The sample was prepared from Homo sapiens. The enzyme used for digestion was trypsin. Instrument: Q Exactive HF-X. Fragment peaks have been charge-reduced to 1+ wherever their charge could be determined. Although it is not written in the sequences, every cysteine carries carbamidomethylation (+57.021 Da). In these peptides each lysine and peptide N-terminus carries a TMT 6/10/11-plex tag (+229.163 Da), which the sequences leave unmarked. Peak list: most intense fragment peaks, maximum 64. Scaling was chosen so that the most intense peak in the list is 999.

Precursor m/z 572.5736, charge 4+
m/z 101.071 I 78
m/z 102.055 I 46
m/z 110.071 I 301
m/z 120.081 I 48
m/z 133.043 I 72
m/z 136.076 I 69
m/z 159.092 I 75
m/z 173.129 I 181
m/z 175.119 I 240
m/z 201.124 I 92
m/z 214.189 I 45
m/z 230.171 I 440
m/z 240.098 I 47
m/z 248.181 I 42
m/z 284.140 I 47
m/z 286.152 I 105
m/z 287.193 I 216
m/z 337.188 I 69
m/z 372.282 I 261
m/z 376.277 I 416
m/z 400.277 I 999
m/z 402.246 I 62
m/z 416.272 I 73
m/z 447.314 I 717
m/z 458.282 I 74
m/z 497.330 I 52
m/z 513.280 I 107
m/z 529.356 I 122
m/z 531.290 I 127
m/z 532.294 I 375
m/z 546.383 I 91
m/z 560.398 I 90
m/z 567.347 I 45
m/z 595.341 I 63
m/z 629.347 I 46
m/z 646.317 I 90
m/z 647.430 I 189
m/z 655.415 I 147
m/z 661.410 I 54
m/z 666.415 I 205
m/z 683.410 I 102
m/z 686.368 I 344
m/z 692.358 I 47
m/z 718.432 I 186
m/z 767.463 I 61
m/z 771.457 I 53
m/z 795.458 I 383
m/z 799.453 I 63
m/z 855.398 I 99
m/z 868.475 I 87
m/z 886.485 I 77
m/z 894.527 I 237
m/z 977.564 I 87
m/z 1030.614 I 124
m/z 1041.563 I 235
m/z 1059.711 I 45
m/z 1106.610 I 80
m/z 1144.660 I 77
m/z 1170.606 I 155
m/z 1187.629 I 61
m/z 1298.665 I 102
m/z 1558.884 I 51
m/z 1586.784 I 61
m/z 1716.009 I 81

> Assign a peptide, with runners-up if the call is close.
SVLHEVM[+15.9949]EQQTLSIAK
Conf.: 0.99

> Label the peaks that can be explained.
101.071 -> immonium Q | 102.055 -> immonium E | 110.071 -> immonium H | 230.171 -> cleaved tag | 376.277 -> y1 | 416.272 -> b2 | 447.314 -> y2 | 529.356 -> b3 | 560.398 -> y3 | 647.430 -> y4 | 666.415 -> b4 | 767.463 -> a5 | 795.458 -> b5 | 894.527 -> b6 | 977.564 -> b7-CH4SO | 1041.563 -> b7 | 1106.610 -> b8-CH4SO | 1170.606 -> b8 | 1298.665 -> b9

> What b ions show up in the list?
b2, b3, b4, b5, b6, b7, b8 and b9.

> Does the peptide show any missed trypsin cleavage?
It has none.